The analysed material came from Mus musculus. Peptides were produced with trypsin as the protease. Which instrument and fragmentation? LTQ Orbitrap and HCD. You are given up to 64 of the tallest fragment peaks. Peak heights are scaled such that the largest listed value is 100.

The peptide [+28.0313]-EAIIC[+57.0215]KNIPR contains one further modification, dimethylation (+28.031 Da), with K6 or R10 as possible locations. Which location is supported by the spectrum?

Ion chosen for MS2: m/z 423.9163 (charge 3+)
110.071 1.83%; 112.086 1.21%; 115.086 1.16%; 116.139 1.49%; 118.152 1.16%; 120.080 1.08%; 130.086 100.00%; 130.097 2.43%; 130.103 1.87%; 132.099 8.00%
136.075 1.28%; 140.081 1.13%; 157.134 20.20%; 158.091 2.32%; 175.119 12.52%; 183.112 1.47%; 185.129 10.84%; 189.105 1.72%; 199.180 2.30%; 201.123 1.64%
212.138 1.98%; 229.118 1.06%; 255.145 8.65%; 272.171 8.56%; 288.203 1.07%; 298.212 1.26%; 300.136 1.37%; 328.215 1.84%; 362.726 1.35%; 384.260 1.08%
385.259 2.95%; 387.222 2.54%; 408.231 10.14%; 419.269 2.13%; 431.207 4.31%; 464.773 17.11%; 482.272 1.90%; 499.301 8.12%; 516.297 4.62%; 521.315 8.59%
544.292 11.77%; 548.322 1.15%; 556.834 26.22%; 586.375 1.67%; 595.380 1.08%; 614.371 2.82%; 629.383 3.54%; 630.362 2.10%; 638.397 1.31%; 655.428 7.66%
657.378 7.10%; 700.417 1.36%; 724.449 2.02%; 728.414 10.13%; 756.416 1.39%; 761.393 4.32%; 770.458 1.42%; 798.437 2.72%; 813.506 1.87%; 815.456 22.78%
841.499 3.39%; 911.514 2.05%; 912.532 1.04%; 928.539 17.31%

Ion evidence (y_1 at 175.119, y_2 at 272.171 and y_4 at 499.301) fits K6, not R10. Modified at K6: [+28.0313]-EAIIC[+57.0215]K[+28.0313]NIPR.

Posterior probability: 0.90
Peak annotations: [(112.09, "immonium R-NH3"), (130.09, "a_1"), (157.13, "internal AI-CO"), (158.09, "y_1-NH3"), (175.12, "y_1"), (185.13, "internal AI"), (201.12, "a_2"), (229.12, "b_2"), (255.15, "y_2-NH3"), (272.17, "y_2"), (298.21, "internal AII"), (328.22, "y_5²⁺"), (384.26, "internal K[+28.0313]NI"), (385.26, "y_3"), (408.23, "y_6²⁺"), (431.21, "internal C[+57.0215]K[+28.0313]N"), (464.77, "y_7²⁺"), (482.27, "y_4-NH3"), (499.30, "y_4"), (521.32, "y_8²⁺"), (544.29, "internal IC[+57.0215]K[+28.0313]N"), (556.83, "y_9²⁺"), (638.40, "y_5-NH3"), (655.43, "y_5"), (798.44, "y_6-NH3"), (815.46, "y_6"), (911.51, "y_7-NH3"), (928.54, "y_7")]